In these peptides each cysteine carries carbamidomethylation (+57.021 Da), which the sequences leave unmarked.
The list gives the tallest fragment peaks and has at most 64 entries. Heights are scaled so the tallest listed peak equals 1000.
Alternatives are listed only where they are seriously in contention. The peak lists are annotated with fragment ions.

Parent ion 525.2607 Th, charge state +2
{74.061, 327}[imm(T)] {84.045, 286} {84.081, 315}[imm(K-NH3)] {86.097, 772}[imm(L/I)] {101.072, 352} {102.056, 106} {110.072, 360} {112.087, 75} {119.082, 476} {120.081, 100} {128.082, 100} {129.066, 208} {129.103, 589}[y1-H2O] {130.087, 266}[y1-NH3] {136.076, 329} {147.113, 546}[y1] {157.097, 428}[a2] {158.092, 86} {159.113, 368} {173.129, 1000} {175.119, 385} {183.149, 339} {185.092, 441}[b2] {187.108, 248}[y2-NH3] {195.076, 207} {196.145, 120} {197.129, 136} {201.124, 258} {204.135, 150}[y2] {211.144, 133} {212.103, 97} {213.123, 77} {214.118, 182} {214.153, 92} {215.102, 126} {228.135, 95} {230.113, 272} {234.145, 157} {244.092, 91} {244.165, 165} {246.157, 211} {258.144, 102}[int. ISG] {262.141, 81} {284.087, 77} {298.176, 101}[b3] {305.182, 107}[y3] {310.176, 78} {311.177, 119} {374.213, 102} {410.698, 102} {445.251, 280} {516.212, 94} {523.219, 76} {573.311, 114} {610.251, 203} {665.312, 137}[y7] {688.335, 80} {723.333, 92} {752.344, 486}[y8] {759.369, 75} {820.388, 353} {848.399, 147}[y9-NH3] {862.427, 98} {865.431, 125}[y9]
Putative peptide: SPISGSDTTGK
Estimated probability: 99%
Modified residues: none
Molecular formula: C42H72N12O19
Mass error: +3.0 ppm
Bonds covered: 6 of 10
Taxon: Caenorhabditis elegans

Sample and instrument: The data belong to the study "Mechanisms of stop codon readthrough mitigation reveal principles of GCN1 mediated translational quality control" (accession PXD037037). Organisms in this study: Caenorhabditis elegans and Homo sapiens. Proteolytic enzyme: trypsin. Acquisition: HCD on Q Exactive HF.